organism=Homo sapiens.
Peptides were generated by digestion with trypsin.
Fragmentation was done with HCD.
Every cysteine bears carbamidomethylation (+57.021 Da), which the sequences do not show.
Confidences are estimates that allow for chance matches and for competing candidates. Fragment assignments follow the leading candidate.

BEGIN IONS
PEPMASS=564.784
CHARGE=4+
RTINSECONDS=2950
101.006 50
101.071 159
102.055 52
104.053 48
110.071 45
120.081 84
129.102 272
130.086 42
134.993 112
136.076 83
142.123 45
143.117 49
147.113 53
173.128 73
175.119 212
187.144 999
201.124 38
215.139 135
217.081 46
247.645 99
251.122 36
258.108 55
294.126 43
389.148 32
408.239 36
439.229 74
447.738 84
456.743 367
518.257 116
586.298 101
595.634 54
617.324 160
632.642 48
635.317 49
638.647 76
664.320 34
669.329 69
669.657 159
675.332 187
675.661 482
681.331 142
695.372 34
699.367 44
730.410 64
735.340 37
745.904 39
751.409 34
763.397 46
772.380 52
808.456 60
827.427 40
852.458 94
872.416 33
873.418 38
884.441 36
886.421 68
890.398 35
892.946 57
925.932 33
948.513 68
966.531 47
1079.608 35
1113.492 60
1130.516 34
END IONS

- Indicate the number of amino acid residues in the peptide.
  Peptide length = 17 residues.

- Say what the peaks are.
  101.071 -> immonium Q; 102.055 -> immonium E; 104.053 -> immonium M; 120.081 -> immonium F; 136.076 -> immonium Y; 175.119 -> y1; 187.144 -> a2; 215.139 -> b2; 247.645 -> y3 2+; 258.108 -> int(QE); 389.148 -> int(QEM); 447.738 -> y6-H2O 2+; 456.743 -> y6 2+; 595.634 -> y13 3+; 635.317 -> y9 2+; 638.647 -> y14 3+; 681.331 -> y15 3+; 699.367 -> y10 2+; 763.397 -> y11 2+; 827.427 -> y12 2+; 873.418 -> b14-NH3 2+; 892.946 -> y13 2+

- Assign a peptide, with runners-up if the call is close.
  TIQEMQQKLEDFRDYRR (99%)

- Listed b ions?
  b2.